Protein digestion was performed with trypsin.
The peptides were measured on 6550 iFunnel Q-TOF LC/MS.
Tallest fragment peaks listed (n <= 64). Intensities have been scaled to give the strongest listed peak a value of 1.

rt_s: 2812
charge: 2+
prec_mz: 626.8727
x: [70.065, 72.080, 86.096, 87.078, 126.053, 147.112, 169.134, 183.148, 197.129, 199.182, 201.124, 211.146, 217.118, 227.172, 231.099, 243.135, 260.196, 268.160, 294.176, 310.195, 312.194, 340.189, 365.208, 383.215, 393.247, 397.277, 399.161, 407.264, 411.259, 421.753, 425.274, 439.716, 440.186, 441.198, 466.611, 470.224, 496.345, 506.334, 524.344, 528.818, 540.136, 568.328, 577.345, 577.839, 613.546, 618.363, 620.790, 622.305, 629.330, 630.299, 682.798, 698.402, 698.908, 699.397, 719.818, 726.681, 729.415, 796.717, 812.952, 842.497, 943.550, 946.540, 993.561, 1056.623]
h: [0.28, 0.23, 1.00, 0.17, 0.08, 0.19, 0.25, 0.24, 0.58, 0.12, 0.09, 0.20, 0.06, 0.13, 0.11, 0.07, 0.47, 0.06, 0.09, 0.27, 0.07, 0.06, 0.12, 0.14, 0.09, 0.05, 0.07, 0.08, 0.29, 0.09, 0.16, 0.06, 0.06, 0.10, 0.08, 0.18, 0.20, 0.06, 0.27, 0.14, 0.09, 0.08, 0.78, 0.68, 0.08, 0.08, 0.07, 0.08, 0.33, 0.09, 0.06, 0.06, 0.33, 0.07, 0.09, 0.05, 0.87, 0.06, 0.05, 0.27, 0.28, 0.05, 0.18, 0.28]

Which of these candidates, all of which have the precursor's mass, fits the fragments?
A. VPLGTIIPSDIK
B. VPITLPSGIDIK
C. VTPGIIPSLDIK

Option B, VPITLPSGIDIK. Match counts for b and y ions: 9 for A, 14 for B and 6 for C.

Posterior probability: 0.90
Interpreted peaks: [(70.065, "P immonium"), (72.080, "V immonium"), (86.096, "L/I immonium"), (147.112, "y1+"), (169.134, "a2+"), (183.148, "internal-PI-CO"), (197.129, "b2+"), (211.146, "internal-PI"), (260.196, "y2+"), (312.194, "internal-PIT"), (365.208, "y7++"), (393.247, "b4-H2O+"), (411.259, "b4+"), (421.753, "y8++"), (425.274, "internal-PITL"), (470.224, "internal-PSGID"), (496.345, "a5+"), (506.334, "b5-H2O+"), (524.344, "b5+"), (528.818, "y10++"), (577.345, "y11++"), (618.363, "parent-NH3++"), (729.415, "y7+"), (842.497, "y8+"), (943.550, "y9+"), (993.561, "b10+"), (1056.623, "y10+")]